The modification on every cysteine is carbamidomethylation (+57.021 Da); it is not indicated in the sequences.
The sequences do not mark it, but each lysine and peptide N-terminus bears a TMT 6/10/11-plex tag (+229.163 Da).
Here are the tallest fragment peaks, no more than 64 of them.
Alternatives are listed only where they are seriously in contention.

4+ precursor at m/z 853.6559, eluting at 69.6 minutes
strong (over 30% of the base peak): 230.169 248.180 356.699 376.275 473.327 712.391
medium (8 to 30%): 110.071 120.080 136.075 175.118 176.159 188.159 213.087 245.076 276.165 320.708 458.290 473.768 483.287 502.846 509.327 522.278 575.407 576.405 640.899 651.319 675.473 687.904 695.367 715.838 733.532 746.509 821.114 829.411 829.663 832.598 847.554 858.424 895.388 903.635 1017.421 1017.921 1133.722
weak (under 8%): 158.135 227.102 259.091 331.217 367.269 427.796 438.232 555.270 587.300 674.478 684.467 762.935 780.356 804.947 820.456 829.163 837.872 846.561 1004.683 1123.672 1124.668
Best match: NRPDYVS(+79.97)EEEEDDEDFETAVKK, 0.99
Modifications: phosphorylation on S7; Formula: C135[13C]12H227N31[15N]3O56P; Calculated monoisotopic mass: 3410.6011 Da; Precursor error: -1.9 ppm; Species: Homo sapiens
Marked peaks: immonium F = 120.08, immonium Y = 136.08, internal-PD = 213.09, tag ion = 230.17, internal-ED = 245.08, internal-EE = 259.09, b4++ = 356.70, y2++ = 367.27, y1 = 376.28, b5++ = 438.23, b2-NH3 = 483.29, y5++ = 502.85, b7-H3PO4++ = 522.28, y7++ = 640.90, b9-H3PO4++ = 651.32, b4-NH3 = 695.37, b4 = 712.39, b10-H3PO4++ = 715.84, y2 = 733.53, y9++ = 762.94, b11-H3PO4++ = 780.36, y10++ = 820.46, parent-H3PO4++++ = 829.16, parent-H3PO4++++ isotope = 829.41, parent-H3PO4++++ 2nd isotope = 829.66, y3 = 832.60, b12-H3PO4++ = 837.87, b5-NH3 = 858.42, b13-H3PO4++ = 895.39, y4 = 903.64, y5 = 1004.68, b15-H3PO4++ = 1017.42, b15-H3PO4++ isotope = 1017.92, y6 = 1133.72

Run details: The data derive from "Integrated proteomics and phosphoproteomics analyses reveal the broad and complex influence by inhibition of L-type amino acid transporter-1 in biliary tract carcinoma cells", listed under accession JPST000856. The sample comes from Homo sapiens. Sample conditions: strain: KKU-213; material: biliary tract cancer cells; extract: IMAC phosphopeptide enrichment. The digestion used trypsin. For these measurements the instrument was Q Exactive.